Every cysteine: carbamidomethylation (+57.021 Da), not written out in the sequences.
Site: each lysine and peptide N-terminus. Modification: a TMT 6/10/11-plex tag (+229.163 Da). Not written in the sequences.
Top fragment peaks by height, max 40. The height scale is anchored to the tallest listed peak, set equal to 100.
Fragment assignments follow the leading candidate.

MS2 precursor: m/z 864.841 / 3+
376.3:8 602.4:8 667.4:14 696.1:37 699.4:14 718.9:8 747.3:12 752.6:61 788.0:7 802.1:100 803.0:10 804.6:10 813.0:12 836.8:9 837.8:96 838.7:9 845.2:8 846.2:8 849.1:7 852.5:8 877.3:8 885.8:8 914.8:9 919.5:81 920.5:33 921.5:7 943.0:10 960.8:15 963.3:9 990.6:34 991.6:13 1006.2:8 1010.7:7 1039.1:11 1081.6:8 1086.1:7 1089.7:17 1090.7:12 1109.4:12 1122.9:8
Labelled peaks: y1 = 376.3, b10^2 = 667.4, b11^2 = 696.1, b12^2 = 752.6, b13^2 = 802.1, y4-H2O = 804.6, b14^2 = 837.8, y5 = 919.5, y5 isotope = 920.5, y6 = 990.6, y6 isotope = 991.6, y7 = 1089.7, y7 isotope = 1090.7, b18^2 = 1109.4
Top candidate: YTIGLNESLLGIVAPFWLK
Conf.: 60%

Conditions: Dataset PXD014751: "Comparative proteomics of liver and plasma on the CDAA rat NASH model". Sample organism: Rattus norvegicus. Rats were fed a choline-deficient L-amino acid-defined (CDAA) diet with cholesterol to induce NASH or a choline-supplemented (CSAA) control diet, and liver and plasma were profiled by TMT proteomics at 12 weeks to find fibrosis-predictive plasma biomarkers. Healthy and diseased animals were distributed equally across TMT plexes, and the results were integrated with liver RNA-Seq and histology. The sample: strain: Han Wistar (RjHan:WI); time: 12 weeks on diet; diet: CDAA and CSAA animals mixed in one TMT plex. The proteins underwent trypsin digestion. Run on Orbitrap Fusion Lumos, fragmented with CID. Low-resolution MS/MS; allow 0.5 m/z on fragment masses.